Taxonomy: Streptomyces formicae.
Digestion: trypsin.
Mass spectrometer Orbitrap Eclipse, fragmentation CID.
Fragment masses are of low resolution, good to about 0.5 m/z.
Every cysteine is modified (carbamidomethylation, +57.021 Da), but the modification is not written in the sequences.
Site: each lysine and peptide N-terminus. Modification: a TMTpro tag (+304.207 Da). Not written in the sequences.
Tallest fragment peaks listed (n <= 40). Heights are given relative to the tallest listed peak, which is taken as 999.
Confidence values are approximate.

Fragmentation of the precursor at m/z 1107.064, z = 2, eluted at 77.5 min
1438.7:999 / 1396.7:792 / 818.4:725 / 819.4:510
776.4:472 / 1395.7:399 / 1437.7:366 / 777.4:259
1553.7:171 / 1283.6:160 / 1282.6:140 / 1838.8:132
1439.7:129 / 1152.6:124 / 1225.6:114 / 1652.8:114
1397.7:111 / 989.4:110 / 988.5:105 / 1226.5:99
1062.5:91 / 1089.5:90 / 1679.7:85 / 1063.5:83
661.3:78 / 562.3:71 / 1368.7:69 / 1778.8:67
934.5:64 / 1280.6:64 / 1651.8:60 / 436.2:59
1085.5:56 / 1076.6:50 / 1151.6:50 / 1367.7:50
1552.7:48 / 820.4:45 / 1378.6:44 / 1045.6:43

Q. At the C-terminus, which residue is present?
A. R, arginine.

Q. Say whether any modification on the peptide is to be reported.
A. Nope.

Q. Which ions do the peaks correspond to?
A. 436.2 y4; 562.3 b3; 661.3 b4; 776.4 b5; 777.4 b5 iso1; 818.4 y7; 934.5 b7; 988.5 y9; 1045.6 b8-NH3; 1062.5 b8; 1151.6 y10; 1225.6 b9; 1226.5 b9 iso1; 1282.6 b10; 1367.7 a11; 1378.6 b11-NH3; 1395.7 b11; 1437.7 y13; 1552.7 y14; 1651.8 y15

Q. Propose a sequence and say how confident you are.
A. AGEVDGTQYGIPWVSSSR
Probability: 99%

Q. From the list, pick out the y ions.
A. y4, y7, y9, y10, y13, y14 and y15.

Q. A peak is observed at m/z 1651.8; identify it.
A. Peak at m/z 1651.8, assigned y15: the last 15 residues (VDGTQYGIPWVSSSR), charge 1+.

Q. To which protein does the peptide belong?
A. Putative secreted solute-binding protein (KY5_6176, A0A291QI87), residues 132 to 149.